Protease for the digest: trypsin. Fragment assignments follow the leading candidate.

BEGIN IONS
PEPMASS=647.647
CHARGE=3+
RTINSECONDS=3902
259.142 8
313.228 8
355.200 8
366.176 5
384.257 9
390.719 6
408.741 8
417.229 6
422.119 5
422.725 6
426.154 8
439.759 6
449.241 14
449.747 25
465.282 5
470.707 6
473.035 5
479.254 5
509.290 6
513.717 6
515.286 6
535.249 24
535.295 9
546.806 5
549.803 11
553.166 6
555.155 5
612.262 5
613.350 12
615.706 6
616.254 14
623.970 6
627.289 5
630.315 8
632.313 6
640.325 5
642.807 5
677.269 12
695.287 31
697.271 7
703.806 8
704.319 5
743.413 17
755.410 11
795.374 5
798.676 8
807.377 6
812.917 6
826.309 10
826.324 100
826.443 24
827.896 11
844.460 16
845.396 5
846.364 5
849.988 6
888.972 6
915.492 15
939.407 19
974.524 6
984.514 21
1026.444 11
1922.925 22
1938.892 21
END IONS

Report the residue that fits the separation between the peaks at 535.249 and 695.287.
Spacing 160.038 -> cysteine (C) with carbamidomethylation, residue mass 160.031.

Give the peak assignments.
b3 = 313.23, b4 = 384.26, b9-H2O(2+) = 449.24, b9-NH3(2+) = 449.75, y8(2+) = 513.72, y4 = 535.25, b11-NH3(2+) = 549.80, y5-H2O = 677.27, y5 = 695.29, b7 = 743.41, y6 = 826.32, b8-H2O = 826.44, b8 = 844.46, b9 = 915.49, y7 = 939.41, b10-H2O = 984.51, y8 = 1026.44

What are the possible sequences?
KLAAMDLTASIMC[Carbamidomethyl]MEQK (near certain)

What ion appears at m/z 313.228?
m/z: 313.228 | Ion: b3 | Description: the first 3 residues (KLA), charge 1+

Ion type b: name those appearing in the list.
b3, b4, b7, b8 and b9.

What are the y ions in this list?
y4, y5, y6, y7 and y8.